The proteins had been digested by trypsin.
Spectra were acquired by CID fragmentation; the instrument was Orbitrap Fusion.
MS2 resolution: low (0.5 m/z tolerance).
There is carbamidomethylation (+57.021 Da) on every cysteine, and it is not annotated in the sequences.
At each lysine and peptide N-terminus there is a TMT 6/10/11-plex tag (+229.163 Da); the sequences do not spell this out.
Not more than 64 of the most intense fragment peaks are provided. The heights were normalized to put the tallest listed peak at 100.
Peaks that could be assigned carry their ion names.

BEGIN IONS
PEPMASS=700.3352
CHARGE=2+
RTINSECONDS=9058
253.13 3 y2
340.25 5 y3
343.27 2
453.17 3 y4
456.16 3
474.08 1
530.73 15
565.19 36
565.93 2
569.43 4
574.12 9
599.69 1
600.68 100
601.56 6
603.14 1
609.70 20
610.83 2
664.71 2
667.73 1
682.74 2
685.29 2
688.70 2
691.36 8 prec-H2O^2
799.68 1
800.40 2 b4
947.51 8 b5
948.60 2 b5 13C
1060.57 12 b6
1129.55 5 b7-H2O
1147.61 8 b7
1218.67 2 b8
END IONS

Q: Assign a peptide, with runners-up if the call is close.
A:
- EYYDFLSAY	confident, 99%

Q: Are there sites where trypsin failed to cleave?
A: No site was missed.

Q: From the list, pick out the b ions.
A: b4, b5, b6, b7 and b8.